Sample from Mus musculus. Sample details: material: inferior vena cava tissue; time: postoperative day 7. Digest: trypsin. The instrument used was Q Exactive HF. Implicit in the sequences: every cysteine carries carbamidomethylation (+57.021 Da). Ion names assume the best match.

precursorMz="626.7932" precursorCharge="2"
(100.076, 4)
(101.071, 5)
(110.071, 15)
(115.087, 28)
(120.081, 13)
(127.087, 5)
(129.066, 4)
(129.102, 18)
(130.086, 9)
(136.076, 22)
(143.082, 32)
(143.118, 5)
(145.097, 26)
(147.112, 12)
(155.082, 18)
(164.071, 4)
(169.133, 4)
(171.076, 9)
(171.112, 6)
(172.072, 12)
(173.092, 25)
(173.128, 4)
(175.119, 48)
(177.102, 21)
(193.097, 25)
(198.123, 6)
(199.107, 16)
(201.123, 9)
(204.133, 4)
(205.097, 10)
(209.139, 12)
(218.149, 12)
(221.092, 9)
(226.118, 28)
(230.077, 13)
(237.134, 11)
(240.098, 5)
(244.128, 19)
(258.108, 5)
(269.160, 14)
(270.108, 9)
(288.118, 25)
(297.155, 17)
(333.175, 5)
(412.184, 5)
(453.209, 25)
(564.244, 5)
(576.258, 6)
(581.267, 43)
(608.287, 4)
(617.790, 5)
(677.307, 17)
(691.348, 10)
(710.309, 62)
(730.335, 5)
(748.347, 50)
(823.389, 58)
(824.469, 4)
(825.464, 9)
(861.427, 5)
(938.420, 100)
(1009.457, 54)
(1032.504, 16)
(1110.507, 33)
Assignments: {"175.119": "y1", "453.209": "y3", "581.267": "y4", "710.309": "y5", "823.389": "y6", "938.420": "y7", "1009.457": "y8", "1110.507": "y9", "143.082": "b2", "244.128": "b3", "564.244": "y4-NH3", "226.118": "b3-H2O", "297.155": "b4-H2O", "412.184": "b5-H2O", "115.087": "a2", "617.790": "p-H2O++", "145.097": "int. AT-CO", "155.082": "int. AT-H2O", "173.092": "int. AT", "240.098": "int. EQ-H2O", "258.108": "int. EQ", "270.108": "int. TAD-H2O", "288.118": "int. TAD", "101.071": "Q immonium", "136.076": "Y immonium"}
Call: AATADLEQYDR
Estimated confidence: firm, 99%
Also possible: none in contention
Modifications: none; Formula: C52H81N15O21; Intensity explained: 63%; Backbone bonds with an ion: 8 of 10; Protein: Nucleobindin-2 (Nucb2, P81117); Residues: 161-171; Taxon: Mus musculus; Observed mass: 1251.572 Da